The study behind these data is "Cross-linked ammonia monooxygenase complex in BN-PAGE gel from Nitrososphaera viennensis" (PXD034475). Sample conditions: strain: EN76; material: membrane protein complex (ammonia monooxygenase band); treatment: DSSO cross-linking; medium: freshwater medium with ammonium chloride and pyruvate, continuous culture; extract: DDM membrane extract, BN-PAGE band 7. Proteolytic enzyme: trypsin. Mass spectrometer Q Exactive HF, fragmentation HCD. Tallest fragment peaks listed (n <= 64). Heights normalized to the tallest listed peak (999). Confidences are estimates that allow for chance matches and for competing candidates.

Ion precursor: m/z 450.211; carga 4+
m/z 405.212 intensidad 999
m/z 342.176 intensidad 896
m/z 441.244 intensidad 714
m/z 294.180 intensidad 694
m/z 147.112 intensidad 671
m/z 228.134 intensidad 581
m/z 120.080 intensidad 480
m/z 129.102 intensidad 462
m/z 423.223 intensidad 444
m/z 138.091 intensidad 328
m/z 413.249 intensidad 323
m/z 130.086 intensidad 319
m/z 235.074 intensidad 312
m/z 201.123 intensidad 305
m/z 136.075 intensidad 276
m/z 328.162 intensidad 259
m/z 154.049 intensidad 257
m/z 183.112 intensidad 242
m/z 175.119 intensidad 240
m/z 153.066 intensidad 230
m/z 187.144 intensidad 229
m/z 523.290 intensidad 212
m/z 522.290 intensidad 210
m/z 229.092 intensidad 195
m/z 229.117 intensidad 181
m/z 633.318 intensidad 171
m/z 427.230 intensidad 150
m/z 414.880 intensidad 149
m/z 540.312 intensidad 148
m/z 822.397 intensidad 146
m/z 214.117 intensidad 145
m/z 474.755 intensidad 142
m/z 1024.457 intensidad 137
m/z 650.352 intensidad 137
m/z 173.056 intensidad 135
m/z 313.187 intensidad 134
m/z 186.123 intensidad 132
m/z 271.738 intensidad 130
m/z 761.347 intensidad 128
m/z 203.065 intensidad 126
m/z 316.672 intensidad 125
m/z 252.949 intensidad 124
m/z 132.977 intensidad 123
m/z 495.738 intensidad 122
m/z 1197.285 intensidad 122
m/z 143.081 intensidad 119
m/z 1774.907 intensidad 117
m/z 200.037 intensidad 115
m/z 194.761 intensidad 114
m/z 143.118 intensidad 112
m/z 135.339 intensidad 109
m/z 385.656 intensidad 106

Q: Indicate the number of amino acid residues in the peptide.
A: It has 16 residues.

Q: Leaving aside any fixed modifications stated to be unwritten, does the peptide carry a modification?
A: Reportable modification: yes; oxidation on M7.

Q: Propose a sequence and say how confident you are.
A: INNVVSM(ox)SDGDQVEFK (confident)

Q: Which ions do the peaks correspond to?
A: immonium F at 120.080 | y1-H2O+ at 129.102 | y1-NH3+ at 130.086 | y1+ at 147.112 | internal-DG at 173.056 | internal-NV-CO at 186.123 | internal-VE-CO at 201.123 | internal-SD at 203.065 | internal-NV at 214.117 | b2+ at 228.134 | internal-NN at 229.092 | internal-VE at 229.117 | internal-SM(ox) at 235.074 | y2+ at 294.180 | internal-NVV at 313.187 | y5-H2O++ at 316.672 | internal-NNV at 328.162 | b3+ at 342.176 | y3-H2O+ at 405.212 | a4+ at 413.249 | y3+ at 423.223 | internal-NNVV at 427.230 | b4+ at 441.244 | y4+ at 522.290 | b5-NH3+ at 523.290 | b5+ at 540.312 | y5-NH3+ at 633.318 | y5+ at 650.352 | y7+ at 822.397 | y9+ at 1024.457